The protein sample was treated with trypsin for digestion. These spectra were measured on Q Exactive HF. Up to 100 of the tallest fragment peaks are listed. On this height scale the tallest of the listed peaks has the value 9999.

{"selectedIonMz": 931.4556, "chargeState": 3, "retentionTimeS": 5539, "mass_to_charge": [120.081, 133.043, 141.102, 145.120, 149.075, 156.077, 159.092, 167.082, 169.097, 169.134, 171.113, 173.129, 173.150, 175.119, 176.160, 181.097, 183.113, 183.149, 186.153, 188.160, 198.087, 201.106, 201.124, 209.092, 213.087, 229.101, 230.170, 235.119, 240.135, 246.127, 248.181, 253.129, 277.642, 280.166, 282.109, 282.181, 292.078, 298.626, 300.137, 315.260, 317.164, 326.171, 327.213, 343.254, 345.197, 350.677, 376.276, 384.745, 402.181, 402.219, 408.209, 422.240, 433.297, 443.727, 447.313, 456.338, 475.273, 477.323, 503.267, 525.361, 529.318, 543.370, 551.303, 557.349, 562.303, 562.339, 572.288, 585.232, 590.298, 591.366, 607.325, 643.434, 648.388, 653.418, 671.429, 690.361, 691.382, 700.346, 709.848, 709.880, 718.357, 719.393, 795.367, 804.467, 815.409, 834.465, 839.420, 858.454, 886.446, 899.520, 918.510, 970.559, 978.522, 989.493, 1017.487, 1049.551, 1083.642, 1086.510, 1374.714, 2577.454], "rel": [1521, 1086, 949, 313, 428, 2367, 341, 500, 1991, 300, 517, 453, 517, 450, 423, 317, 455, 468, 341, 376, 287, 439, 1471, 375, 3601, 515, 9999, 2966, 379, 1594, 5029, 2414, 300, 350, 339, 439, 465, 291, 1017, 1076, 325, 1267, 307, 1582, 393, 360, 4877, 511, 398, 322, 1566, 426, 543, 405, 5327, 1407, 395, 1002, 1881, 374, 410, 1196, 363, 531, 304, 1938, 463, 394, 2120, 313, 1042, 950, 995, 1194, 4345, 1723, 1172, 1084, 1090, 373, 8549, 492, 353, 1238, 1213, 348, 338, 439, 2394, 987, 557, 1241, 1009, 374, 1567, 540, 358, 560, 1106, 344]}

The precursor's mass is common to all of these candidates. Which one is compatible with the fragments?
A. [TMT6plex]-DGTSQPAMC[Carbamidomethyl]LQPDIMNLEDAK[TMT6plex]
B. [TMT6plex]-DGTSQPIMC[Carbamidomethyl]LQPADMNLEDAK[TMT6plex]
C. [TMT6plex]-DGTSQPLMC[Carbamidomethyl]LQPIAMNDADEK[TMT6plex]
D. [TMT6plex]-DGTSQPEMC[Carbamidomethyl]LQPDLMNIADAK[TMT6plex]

A; [TMT6plex]-DGTSQPAMC[Carbamidomethyl]LQPDIMNLEDAK[TMT6plex]. For the b and y ions, the match counts are 17 for A, 14 for B, 9 for C and 10 for D.

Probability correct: 90%
Labelled peaks: 376.276 (y1 +K[TMT6plex]); 447.313 (y2 +A); 562.339 (y3 +D); 691.382 (y4 +E); 804.467 (y5 +L); 918.510 (y6 +N); 1049.551 (y7 +M); 1374.714 (y10 +PDI); 989.493 (y15^2+); 345.197 (b1 +[TMT6plex]-D); 402.219 (b2 +G); 503.267 (b3 +T); 590.298 (b4 +S); 718.357 (b5 +Q); 815.409 (b6 +P); 886.446 (b7 +A); 1017.487 (b8 +M); 572.288 (b4-H2O); 700.346 (b5-H2O); 475.273 (a3); 562.303 (a4); 690.361 (a5); 858.454 (a7); 300.137 (int(PAM)); 326.171 (int(PDI)); 402.181 (int(C[Carbamidomethyl]LQ)); 133.043 (C(cam) immonium); 230.170 (whole tag)